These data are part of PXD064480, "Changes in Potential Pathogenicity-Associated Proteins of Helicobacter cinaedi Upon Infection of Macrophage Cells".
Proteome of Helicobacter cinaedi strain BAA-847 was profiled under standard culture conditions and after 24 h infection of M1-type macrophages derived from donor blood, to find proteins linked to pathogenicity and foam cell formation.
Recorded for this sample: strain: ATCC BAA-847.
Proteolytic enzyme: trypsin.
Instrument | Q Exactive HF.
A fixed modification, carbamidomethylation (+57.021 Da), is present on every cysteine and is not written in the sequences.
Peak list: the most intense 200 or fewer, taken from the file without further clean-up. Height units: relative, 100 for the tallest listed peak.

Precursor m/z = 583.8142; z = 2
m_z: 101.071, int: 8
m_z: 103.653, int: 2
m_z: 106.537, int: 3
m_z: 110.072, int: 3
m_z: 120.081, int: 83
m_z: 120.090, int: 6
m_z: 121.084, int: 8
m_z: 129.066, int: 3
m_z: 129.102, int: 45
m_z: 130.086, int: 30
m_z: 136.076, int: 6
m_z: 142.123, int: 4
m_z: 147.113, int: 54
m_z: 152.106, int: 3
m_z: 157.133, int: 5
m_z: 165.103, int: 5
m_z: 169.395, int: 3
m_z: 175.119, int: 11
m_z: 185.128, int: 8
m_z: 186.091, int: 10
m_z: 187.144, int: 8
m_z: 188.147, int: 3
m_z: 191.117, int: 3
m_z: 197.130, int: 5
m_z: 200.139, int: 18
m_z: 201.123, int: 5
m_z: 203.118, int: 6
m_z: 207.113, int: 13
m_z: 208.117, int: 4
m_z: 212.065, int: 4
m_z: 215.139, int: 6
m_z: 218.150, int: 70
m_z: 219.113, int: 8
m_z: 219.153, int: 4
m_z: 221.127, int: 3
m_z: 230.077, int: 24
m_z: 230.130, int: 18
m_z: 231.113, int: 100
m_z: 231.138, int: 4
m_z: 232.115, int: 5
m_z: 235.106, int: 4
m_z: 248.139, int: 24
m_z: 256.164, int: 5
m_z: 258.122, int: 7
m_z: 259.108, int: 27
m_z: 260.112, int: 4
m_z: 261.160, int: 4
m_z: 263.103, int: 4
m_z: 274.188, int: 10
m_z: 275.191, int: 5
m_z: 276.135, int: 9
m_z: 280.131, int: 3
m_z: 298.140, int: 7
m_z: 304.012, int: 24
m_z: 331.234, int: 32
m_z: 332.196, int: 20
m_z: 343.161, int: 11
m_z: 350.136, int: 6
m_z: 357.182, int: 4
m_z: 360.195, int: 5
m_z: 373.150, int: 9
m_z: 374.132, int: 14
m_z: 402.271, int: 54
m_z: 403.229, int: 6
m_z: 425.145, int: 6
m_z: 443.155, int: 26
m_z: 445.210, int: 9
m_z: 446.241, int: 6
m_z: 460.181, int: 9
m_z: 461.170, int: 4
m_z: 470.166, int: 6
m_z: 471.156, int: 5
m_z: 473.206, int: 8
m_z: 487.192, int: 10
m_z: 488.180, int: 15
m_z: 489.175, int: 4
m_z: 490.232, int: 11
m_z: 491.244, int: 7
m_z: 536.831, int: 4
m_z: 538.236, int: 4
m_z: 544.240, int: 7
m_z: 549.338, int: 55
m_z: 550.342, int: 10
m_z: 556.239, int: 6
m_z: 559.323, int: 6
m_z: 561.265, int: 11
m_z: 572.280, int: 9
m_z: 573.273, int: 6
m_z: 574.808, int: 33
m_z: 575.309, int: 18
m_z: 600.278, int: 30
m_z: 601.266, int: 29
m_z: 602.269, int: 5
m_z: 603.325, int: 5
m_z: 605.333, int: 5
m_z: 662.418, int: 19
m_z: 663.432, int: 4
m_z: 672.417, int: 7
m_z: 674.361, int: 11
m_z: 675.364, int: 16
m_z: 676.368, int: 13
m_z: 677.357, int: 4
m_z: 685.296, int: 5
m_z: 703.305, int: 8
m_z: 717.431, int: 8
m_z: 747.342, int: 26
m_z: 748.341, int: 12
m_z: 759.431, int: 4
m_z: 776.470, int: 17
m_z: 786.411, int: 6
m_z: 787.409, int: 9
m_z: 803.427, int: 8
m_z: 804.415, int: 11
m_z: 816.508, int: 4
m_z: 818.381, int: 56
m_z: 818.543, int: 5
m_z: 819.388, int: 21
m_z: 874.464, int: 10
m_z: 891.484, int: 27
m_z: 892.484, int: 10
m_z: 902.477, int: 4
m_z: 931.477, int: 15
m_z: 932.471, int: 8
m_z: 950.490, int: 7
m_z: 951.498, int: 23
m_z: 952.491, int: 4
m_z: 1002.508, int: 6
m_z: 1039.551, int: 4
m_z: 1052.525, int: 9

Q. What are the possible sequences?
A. QFDNLFALAK
Confidence: confident

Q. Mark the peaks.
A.
m/z 101.071: a1
m/z 120.081: immonium F
m/z 121.084: immonium F+i
m/z 129.102: y1-H2O
m/z 130.086: y1-NH3
m/z 147.113: y1
m/z 157.133: int(AL-CO)
m/z 185.128: int(AL)
m/z 191.117: int(FA-CO)
m/z 200.139: y2-H2O
m/z 201.123: y2-NH3
m/z 218.150: y2
m/z 219.113: int(FA)
m/z 219.153: y2+i
m/z 230.077: int(DN)
m/z 235.106: int(FD-CO)
m/z 248.139: a2
m/z 256.164: int(ALA)
m/z 258.122: b2-H2O
m/z 259.108: b2-NH3
m/z 260.112: b2-NH3+i
m/z 261.160: int(LF)
m/z 263.103: int(FD)
m/z 276.135: b2
m/z 331.234: y3
m/z 332.196: int(LFA)
m/z 343.161: int(DNL)
m/z 373.150: b3-H2O
m/z 374.132: b3-NH3
m/z 402.271: y4
m/z 446.241: int(NLFA)
m/z 487.192: b4-H2O
m/z 488.180: b4-NH3
m/z 490.232: int(FDNL)
m/z 549.338: y5
m/z 550.342: y5+i
m/z 574.808: prec-H2O^2
m/z 575.309: prec-H2O^2+i
m/z 600.278: b5-H2O
m/z 601.266: b5-NH3
m/z 602.269: b5-NH3+i
m/z 662.418: y6
m/z 747.342: b6-H2O
m/z 748.341: b6-H2O+i
m/z 776.470: y7
m/z 818.381: b7-H2O
m/z 819.388: b7-H2O+i
m/z 874.464: y8-NH3
m/z 891.484: y8
m/z 892.484: y8+i
m/z 1002.508: b9-H2O

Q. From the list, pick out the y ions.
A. y1, y2, y3, y4, y5, y6, y7 and y8.

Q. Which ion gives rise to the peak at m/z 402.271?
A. That's y4 at m/z 402.271, in other words the last 4 residues (ALAK), charge 1+.

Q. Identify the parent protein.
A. Type VI secretion protein IcmF (HCCG_02209, A0ABN0BEF9), residues 355 to 364; the same sequence is also encoded elsewhere (other genes: 1).